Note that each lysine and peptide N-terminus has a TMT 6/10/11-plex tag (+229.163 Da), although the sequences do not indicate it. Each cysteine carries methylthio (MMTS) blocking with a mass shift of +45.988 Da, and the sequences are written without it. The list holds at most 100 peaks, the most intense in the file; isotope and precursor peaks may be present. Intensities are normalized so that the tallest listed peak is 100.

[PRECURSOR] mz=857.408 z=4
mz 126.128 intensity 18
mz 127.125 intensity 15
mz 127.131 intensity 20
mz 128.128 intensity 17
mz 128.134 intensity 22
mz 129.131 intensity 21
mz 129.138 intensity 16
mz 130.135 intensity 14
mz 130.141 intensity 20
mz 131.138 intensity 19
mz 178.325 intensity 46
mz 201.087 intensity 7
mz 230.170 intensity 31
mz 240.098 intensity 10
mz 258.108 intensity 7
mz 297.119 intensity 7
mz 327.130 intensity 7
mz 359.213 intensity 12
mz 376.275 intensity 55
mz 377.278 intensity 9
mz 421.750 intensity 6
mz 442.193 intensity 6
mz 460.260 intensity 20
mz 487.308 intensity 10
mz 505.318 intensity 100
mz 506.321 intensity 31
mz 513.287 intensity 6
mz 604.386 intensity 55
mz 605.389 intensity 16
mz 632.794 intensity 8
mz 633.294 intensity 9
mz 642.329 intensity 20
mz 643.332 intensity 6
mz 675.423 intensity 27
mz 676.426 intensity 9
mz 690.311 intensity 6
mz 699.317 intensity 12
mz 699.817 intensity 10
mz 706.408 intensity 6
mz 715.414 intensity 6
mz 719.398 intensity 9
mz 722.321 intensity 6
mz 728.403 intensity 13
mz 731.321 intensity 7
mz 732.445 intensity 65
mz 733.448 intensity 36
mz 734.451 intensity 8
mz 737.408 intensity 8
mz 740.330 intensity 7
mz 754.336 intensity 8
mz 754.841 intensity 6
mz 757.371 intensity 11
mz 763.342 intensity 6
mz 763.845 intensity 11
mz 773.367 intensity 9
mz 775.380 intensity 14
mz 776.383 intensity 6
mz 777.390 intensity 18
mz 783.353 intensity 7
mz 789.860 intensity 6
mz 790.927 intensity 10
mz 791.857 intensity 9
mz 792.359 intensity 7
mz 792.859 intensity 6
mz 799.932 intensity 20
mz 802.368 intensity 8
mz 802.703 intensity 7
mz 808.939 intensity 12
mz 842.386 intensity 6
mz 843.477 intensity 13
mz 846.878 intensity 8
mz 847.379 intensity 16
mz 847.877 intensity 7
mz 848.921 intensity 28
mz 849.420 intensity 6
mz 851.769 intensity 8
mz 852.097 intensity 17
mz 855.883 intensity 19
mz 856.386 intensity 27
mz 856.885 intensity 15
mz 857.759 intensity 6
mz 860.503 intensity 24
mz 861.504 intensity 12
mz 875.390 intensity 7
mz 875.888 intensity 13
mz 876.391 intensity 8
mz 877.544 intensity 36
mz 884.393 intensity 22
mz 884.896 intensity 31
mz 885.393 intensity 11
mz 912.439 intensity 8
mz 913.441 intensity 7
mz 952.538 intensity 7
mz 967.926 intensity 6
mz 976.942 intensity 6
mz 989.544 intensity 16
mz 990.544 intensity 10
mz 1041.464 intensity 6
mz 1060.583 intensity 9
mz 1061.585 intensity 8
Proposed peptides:
1. ETPW[Dioxidation]HGQGQDQGQGPSQESAAEQGAVEK - 0.90
Modifications: dioxidation on W4
Monoisotopic mass: 3425.6126 Da
Share of listed intensity explained: 71%
Protein match: Synaptophysin-like protein 2 (Sypl2, O89104)
Location: 236-263
Organism: Mus musculus
Neutral mass: 3425.603 Da
Identified fragments:
tag reporter: 126.128
tag reporter: 127.125
tag reporter: 127.131
tag reporter: 128.128
tag reporter: 128.134
tag reporter: 129.131
tag reporter: 129.138
tag reporter: 130.135
tag reporter: 130.141
tag reporter: 131.138
AE internal: 201.087
intact tag: 230.170
QE-H2O internal: 240.098
QE internal: 258.108
b1: 359.213
y1: 376.275
y1 isotope: 377.278
y6-H2O++: 421.750
PSQE internal: 442.193
b2: 460.260
y2-H2O: 487.308
y2: 505.318
y2 isotope: 506.321
y3: 604.386
y3 isotope: 605.389
b9-H2O++: 632.794
b9-NH3++: 633.294
y4: 675.423
y4 isotope: 676.426
b10-H2O++: 690.311
b10++: 699.317
b10++ isotope: 699.817
y5-NH3: 715.414
y5: 732.445
y5 isotope: 733.448
y5 2nd isotope: 734.451
b11-H2O++: 754.336
b11-H2O++ isotope: 754.841
b4-H2O: 757.371
b11++: 763.342
b4: 775.380
b4 isotope: 776.383
b12++: 791.857
b12++ isotope: 792.359
b12++ 2nd isotope: 792.859
y6-NH3: 843.477
b13-H2O++: 846.878
b13-NH3++: 847.379
b13-NH3++ isotope: 847.877
y6: 860.503
y6 isotope: 861.504
b14-H2O++: 875.390
b14-NH3++: 875.888
b14-NH3++ isotope: 876.391
b14++: 884.393
b14++ isotope: 884.896
b14++ 2nd isotope: 885.393
b5: 912.439
b5 isotope: 913.441
b16-NH3++: 967.926
y7: 989.544
y7 isotope: 990.544
y8: 1060.583
y8 isotope: 1061.585

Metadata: The origin of the sample is Mus musculus. The proteins were cleaved with trypsin. The mass spectrometer was Orbitrap Fusion Lumos.